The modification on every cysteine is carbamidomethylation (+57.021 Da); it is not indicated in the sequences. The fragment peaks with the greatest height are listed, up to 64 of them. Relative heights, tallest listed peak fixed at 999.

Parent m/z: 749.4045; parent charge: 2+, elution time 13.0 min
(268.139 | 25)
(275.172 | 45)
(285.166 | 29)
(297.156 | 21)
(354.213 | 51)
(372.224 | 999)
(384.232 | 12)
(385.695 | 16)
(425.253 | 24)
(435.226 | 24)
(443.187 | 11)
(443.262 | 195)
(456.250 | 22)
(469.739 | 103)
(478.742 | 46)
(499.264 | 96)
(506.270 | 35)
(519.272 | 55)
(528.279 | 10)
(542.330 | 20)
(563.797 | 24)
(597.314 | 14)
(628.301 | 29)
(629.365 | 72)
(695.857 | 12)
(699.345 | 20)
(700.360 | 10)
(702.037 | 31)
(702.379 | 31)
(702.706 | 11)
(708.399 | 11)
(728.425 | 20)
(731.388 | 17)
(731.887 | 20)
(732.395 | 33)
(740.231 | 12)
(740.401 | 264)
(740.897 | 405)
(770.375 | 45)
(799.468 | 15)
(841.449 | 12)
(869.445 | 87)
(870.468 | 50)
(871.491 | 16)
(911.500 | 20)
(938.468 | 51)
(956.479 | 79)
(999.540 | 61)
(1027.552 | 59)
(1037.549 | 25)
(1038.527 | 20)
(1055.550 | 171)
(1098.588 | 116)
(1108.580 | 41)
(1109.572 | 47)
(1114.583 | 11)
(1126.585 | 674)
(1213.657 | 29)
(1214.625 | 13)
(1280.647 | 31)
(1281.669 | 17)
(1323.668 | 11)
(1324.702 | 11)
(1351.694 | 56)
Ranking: {"QRVDEAAVSVAPGAK": "99%"}
Molecular formula: C63H108N20O22
Monoisotopic mass: 1496.7947 Da
Mass error: -0.2 ppm
Share of listed intensity explained: 91%
Bond coverage: 13 of 14
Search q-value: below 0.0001
Stretches of unproven order: Q1-R2
Peak identities:
268.139 → b2-NH3
275.172 → y3
285.166 → b2
297.156 → internal-APGA
354.213 → y4-H2O
372.224 → y4
384.232 → b3
385.695 → b7 2+
435.226 → b8 2+
443.262 → y5
469.739 → b9-H2O 2+
478.742 → b9 2+
499.264 → b4
519.272 → b10-H2O 2+
528.279 → b10 2+
542.330 → y6
563.797 → b11 2+
628.301 → b5
629.365 → y7
699.345 → b6
728.425 → y8
740.401 → precursor-H2O 2+
740.897 → precursor-NH3 2+
770.375 → b7
799.468 → y9
841.449 → a8
869.445 → b8
938.468 → b9-H2O
956.479 → b9
999.540 → y11
1027.552 → a10
1037.549 → b10-H2O
1038.527 → b10-NH3
1055.550 → b10
1098.588 → a11
1108.580 → b11-H2O
1109.572 → b11-NH3
1114.583 → y12
1126.585 → b11
1213.657 → y13
1280.647 → b13
1351.694 → b14

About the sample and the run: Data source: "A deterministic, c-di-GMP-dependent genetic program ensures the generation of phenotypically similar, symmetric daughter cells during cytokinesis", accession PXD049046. The sample is from Myxococcus xanthus. Experimental condition: material: cells; treatment: biotin 100 µM and cephalexin 35 µg/ml; time: 4 h; medium: 1% CTT liquid medium; extract: streptavidin enrichment of biotinylated proteins, on-bead tryptic digest. Enzyme used for proteolysis: trypsin. Run on Orbitrap Exploris 480, fragmented with HCD.